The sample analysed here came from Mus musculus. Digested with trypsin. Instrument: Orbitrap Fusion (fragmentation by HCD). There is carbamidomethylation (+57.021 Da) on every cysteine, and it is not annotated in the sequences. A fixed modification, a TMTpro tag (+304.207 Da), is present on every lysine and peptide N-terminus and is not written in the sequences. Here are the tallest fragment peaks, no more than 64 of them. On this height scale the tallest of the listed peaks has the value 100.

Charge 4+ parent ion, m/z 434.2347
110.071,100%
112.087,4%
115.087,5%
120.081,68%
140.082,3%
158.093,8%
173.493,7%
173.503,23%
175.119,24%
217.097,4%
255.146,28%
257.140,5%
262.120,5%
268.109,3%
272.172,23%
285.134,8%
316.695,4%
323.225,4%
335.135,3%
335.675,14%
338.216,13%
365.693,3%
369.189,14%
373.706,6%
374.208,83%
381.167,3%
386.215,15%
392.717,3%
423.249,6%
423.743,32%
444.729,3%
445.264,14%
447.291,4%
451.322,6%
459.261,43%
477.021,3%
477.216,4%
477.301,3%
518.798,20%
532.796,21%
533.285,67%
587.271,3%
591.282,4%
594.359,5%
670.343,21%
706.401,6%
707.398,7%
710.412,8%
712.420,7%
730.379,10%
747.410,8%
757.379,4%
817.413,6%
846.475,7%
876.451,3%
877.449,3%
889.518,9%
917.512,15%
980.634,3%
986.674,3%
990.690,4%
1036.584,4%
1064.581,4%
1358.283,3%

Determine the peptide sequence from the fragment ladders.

Taking the precursor at m/z 434.2347 with its charge of 4+, we get a neutral mass of 1732.910 Da.

y series from the C-terminal end, starting value H2O + H+ (19.018):
y1 175.119: +156.101 = R
y2 272.172: +97.053 = P
y3 386.215: +114.043 = N
y4 533.285: +147.070 = F
y5 670.343: +137.058 = H
y6 817.413: +147.070 = F
Mass difference, last y ion to MH+: 916.50 = unidentified residues

Reading from the N-terminal end, the b series starts at a proton (1.007):
b ion 747.410: +746.403 = unidentified residues
b ion 846.475: +99.065 = V
b ion 917.512: +71.037 = A
b ion 1064.581: +147.069 = F

From these steps alone: <gap 746.403>VAFHFNPR.

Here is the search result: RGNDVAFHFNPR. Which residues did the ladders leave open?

- (+304.21)-RGND: calculated 746.400, observed 746.403
The peptide's calculated mass is 1732.908 Da.

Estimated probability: 99%
Matched peaks: 110.071 = immonium H | 374.208 = b(4)(2+) | 120.081 = immonium F | 533.285 = y(4) | 459.261 = b(6)(2+) | 423.743 = b(5)(2+) | 255.146 = y(2)-17 | 175.119 = y(1) | 272.172 = y(2) | 532.796 = b(7)(2+) | 670.343 = y(5) | 917.512 = b(6) | 386.215 = y(3) | 335.675 = y(5)(2+) | 369.189 = y(3)-17 | 730.379 = b(4)-17 | 889.518 = a(6) | 747.410 = b(4) | 158.093 = y(1)-17 | 285.134 = int(FH) | 846.475 = b(5) | 817.413 = y(6) | 262.120 = int(FN) | 257.140 = int(FH-28) | 316.695 = b(3)(2+) | 1036.584 = a(7) | 112.087 = immonium R-17 | 1064.581 = b(7) | 365.693 = b(4)-17(2+) | 444.729 = y(7)(2+)